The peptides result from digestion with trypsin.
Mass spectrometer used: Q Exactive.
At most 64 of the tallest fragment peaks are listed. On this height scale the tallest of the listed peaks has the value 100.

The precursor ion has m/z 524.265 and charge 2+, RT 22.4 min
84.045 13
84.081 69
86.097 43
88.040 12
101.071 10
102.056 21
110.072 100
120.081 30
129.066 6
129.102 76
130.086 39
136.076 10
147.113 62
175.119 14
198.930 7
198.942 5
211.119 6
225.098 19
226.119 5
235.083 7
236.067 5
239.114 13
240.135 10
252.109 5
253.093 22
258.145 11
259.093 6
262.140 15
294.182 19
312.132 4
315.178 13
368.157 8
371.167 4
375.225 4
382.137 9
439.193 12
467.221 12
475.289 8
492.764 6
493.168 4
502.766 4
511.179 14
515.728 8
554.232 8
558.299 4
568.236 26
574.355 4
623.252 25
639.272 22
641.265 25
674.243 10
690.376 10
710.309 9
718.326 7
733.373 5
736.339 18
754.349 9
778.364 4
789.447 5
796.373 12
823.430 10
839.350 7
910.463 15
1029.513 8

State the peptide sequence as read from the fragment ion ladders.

Precursor m/z 524.265, charge 2+, neutral mass 1046.515 Da.

y ladder, read from the C-terminal end, beginning with water plus a proton (19.018):
y1 147.113: +128.095 = K
y2 294.182: +147.069 = F
y? 823.430: +529.248 = a gap of unknown composition
y? 910.463: +87.033 = S
The whole peptide (MH+) lies 137.06 above the last y ion, matching H

The b series is read from the N-terminus and starts from a proton (1.007):
b2 225.098: +224.091 = a gap consistent with H + S
b? 554.232: +329.134 = a gap of unknown composition
b? 641.265: +87.033 = S
b? 754.349: +113.084 = L/I
Subtracting water and the last b ion from MH+: 275.16 = a gap consistent with F + K

So far the sequence reads HS{329.134}SLFK, with masses in place of the unread parts. Leu and Ile weigh the same, so both are written L.

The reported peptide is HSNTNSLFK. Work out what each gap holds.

329.134 = NTN (calculated 329.134)
The whole peptide comes to 1046.515 Da, against 1046.515 measured.

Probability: 99%
Fragment ions: immonium K-NH3 (84.081), immonium L/I (86.097), immonium H (110.072), immonium F (120.081), y1-H2O (129.102), y1-NH3 (130.086), y1 (147.113), b2 (225.098), y2 (294.182), b6-H2O++ (312.132), b5 (554.232), b6-H2O (623.252), b6 (641.265), b7-H2O (736.339), b7 (754.349), y7 (823.430), y8 (910.463)